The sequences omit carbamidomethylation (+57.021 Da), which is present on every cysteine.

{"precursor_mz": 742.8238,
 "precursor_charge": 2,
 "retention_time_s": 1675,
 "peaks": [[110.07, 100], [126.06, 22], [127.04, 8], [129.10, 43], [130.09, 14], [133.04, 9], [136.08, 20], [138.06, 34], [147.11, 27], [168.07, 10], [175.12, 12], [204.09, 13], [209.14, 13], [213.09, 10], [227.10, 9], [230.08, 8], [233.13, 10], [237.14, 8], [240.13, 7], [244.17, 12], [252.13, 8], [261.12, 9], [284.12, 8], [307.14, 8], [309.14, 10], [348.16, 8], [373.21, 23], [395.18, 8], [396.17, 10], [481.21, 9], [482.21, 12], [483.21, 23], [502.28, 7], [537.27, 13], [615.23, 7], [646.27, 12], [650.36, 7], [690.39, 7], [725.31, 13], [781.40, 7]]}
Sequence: SDNDGSQMITSMAK - probable, 90%
Chemical formula: C57H97N17O25S2 | Calculated monoisotopic mass: 1483.6283 Da | Matched intensity: 19% | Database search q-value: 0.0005 | Protein's organism: Trichuris suis | Measured neutral mass: 1483.633 Da | Order not shown by the fragments: S1-Q7, T10-A13
Explained peaks: 147.11 = y1; 537.27 = y5; 650.36 = y6; 781.40 = y7; 129.10 = y1-H2O; 130.09 = y1-NH3

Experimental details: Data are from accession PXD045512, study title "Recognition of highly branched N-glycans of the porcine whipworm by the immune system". The sample was taken from Trichuris suis. SDS-PAGE band excised, reduced, alkylated, in-gel trypsin digestion; nano-LC on Acclaim PepMap C18 (25 cm) with acetonitrile/formic acid gradient; Q Exactive HF Orbitrap, positive mode, top-10 HCD data-dependent acquisition. Peptides were produced with trypsin as the protease.